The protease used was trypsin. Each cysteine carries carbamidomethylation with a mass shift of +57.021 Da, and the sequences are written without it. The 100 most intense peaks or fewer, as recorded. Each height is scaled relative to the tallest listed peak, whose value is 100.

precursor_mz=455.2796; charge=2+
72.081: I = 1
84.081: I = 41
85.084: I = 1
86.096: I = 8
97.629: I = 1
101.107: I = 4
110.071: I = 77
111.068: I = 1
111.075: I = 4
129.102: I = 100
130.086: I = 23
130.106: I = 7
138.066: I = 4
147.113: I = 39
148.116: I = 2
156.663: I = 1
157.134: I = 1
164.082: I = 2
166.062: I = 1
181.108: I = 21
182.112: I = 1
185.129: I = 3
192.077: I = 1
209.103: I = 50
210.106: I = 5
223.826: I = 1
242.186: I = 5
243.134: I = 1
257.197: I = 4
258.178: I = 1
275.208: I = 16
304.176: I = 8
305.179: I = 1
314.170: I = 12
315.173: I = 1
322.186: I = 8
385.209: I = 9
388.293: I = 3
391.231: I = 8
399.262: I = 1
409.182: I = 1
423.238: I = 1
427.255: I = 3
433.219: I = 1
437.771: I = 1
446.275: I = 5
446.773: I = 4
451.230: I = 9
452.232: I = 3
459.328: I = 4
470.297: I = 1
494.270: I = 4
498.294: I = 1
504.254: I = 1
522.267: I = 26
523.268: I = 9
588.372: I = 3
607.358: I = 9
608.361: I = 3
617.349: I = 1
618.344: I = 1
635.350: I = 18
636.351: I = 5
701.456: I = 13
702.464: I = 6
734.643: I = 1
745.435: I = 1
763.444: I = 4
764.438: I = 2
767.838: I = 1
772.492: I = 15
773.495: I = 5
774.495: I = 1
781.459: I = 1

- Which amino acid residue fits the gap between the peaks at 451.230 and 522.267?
  The separation is 71.037, consistent with alanine (A) at residue mass 71.037.

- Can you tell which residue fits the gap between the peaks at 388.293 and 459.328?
  The gap equals 71.035 and corresponds to alanine (A), which has a residue mass of 71.037.

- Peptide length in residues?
  It has 8 residues.

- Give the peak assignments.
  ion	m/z
y1	147.113
y2	275.208
y3	388.293
y4	459.328
y5	588.372
y6	701.456
y7	772.492
b2	209.103
b3	322.186
b4	451.230
b5	522.267
b6	635.350
b7	763.444
y1-H2O	129.102
y1-NH3	130.086
y2-H2O	257.197
y2-NH3	258.178
b3-H2O	304.176
b4-H2O	433.219
b5-H2O	504.254
b7-H2O	745.435
a2	181.108
a4	423.238
a5	494.270
a6	607.358
precursor-H2O++	446.275
int. AL-CO	157.134
int. AL	185.129
int. LK	242.186
int. LE	243.134
int. ALE	314.170
int. ALEA	385.209
int. LEAL	427.255
Imm-K-NH3	84.081
Imm-L/I	86.096
Imm-K	101.107
Imm-H	110.071
Imm-K-NH3 isotope	85.084
Imm-H isotope	111.075
y1-H2O isotope	130.106
y1 isotope	148.116
a2 isotope	182.112
b2 isotope	210.106
b3-H2O isotope	305.179
int. ALE isotope	315.173
precursor-H2O++ isotope	446.773
b4 isotope	452.232
b5 isotope	523.268
a6 isotope	608.361
b6 isotope	636.351
y6 isotope	702.464
y7 isotope	773.495
y7 2nd isotope	774.495

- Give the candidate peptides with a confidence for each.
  {"HALEALKK": 0.99}

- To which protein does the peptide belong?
  2-oxoglutarate-acceptor oxidoreductase subunitOorC (HPATCC43504_00788, A0AAD1DCR5, Helicobacter pylori), residues 177 to 184 (not unique: other genes encoding it, 1).

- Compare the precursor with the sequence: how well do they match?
  Computed m/z 455.2795, giving +0.3 ppm error.